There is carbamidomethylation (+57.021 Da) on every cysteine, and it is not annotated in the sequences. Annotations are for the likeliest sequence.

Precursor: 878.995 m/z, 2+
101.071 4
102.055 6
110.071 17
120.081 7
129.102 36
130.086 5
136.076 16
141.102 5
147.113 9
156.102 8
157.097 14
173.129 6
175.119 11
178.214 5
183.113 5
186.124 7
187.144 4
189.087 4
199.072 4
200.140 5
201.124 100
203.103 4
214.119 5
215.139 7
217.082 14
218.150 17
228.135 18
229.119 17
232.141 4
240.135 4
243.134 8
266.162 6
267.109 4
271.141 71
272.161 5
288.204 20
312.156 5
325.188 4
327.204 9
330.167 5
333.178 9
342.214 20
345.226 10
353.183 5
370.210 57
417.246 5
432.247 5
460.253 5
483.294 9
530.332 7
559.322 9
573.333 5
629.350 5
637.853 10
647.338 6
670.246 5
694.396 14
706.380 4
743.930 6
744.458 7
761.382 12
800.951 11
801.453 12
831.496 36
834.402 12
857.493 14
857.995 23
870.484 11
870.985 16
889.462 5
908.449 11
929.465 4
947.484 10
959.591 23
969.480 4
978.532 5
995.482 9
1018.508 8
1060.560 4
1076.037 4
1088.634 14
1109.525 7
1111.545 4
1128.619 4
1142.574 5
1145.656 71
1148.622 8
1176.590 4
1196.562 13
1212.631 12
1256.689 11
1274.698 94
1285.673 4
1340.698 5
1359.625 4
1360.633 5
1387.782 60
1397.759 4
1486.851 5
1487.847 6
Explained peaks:
y1 +R 175.119
y2 +L 288.204
y3 +E 417.246
y4 +L 530.332
y6 +TI 744.458
y7 +S 831.496
y8 +K 959.591
y9 +E 1088.634
y10 +G 1145.656
y10^2 573.333
y11 +E 1274.698
y11^2 637.853
y12 +I 1387.782
y12^2 694.396
y13 +V 1486.851
y13^2 743.930
b1 +(+42.01)-L 156.102
y10-NH3 1128.619
y11-H2O 1256.689
a2 243.134
parent-NH3^2 870.484
int. TI-CO 187.144
int. ST 189.087
int. TI 215.139
immonium E 102.055
parent-NH3^2 13C 870.985
y13 13C 1487.847
Proposed peptide: (+42.01)-LN(+0.98)VIEGEKSTILELR
P(correct): 0.90
Modifications: acetylation on the N-terminus and deamidation on N2
Bonds covered: 13 of 14
Observed mass: 1755.975 Da

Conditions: This one is from Borreliella burgdorferi. Recorded for this sample: run type: fraction series; strain: B31-5A4; extract: total proteome, high pH reversed-phase fractionation; fraction: fraction 1.